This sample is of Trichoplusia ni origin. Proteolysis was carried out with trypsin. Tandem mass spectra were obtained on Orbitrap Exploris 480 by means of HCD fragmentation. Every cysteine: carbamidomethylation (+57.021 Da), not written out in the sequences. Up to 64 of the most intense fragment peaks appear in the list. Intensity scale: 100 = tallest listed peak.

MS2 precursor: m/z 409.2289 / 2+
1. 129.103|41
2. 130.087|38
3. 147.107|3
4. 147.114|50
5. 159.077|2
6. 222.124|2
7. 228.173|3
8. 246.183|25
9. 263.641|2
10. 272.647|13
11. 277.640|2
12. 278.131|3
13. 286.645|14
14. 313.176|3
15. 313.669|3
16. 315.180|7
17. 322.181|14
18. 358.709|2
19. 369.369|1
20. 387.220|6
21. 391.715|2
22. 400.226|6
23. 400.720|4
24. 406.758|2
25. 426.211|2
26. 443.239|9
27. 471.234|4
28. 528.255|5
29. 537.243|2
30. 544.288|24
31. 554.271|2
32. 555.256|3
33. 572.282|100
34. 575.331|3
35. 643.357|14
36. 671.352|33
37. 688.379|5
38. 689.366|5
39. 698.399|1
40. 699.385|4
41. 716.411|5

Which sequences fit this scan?
TGRQEVK
Assignment confidence: very high

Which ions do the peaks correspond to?
y1-H2O (129.103), y1-NH3 (130.087), y1 (147.114), b2 (159.077), b4²⁺ (222.124), y2-H2O (228.173), y2 (246.183), b5-H2O²⁺ (277.640), b5-NH3²⁺ (278.131), b5²⁺ (286.645), b3 (315.180), y6²⁺ (358.709), precursor-H2O²⁺ (400.226), precursor-NH3²⁺ (400.720), b4-NH3 (426.211), b4 (443.239), GRQE internal (471.234), a5 (544.288), b5-H2O (554.271), b5-NH3 (555.256), b5 (572.282), a6 (643.357), b6 (671.352), y6-H2O (698.399), y6-NH3 (699.385), y6 (716.411)

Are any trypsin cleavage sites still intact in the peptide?
1 skipped, after R3.

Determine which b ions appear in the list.
b2, b3, b4, b5 and b6.